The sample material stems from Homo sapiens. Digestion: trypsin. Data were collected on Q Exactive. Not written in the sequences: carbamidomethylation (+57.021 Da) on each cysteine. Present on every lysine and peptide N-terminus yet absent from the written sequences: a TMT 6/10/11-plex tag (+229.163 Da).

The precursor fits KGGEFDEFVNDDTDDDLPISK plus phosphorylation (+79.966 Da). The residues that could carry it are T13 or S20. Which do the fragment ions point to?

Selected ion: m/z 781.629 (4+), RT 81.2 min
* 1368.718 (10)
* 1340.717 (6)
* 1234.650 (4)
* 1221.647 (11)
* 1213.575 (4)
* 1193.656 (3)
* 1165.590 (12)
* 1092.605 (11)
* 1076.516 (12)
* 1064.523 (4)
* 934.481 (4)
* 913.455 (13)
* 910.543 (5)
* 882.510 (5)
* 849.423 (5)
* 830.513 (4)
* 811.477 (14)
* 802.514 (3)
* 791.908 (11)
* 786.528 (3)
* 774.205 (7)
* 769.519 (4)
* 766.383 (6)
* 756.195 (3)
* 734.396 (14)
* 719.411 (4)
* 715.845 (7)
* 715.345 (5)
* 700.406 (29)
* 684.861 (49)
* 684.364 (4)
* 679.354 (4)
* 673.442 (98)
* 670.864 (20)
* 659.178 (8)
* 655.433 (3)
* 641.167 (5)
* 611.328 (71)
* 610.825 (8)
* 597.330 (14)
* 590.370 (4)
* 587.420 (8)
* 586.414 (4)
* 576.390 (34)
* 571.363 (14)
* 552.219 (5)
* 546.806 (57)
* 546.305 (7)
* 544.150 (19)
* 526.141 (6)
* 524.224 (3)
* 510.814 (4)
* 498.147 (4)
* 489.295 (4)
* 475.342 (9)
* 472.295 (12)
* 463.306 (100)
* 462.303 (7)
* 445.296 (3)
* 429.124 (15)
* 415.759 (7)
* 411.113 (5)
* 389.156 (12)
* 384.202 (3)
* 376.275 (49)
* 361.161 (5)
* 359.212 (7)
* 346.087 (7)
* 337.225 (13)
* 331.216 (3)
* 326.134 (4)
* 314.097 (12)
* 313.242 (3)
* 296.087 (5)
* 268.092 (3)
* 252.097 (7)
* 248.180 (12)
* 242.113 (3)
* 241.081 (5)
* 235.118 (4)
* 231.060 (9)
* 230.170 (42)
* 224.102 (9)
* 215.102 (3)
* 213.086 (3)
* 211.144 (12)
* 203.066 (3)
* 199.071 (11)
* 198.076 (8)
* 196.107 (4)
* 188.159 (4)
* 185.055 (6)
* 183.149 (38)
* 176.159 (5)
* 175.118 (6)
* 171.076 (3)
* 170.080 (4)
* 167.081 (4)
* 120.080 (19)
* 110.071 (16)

Putting the modification on T13 matches y(2) at 463.306, y(3) at 576.390 and y(4) at 673.442; putting it on S20 does not. The modification sits at T13, so the peptide is KGGEFDEFVNDDT(ph)DDDLPISK.

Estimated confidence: very strong
Peaks accounted for: [(376.275, "y(1)"), (463.306, "y(2)"), (576.390, "y(3)"), (673.442, "y(4)"), (337.225, "y(4)²⁺"), (786.528, "y(5)"), (587.420, "b(1)"), (830.513, "b(4)"), (415.759, "b(4)²⁺"), (489.295, "b(5)²⁺"), (1092.605, "b(6)"), (546.806, "b(6)²⁺"), (1221.647, "b(7)"), (611.328, "b(7)²⁺"), (1368.718, "b(8)"), (684.861, "b(8)²⁺"), (734.396, "b(9)²⁺"), (445.296, "y(2)-H2O"), (655.433, "y(4)-H2O"), (802.514, "a(4)"), (1193.656, "a(7)"), (1340.717, "a(8)"), (183.149, "int. LP-CO"), (203.066, "int. DD-CO"), (211.144, "int. LP"), (231.060, "int. DD"), (346.087, "int. DDD"), (120.080, "immonium F"), (230.170, "whole tag")]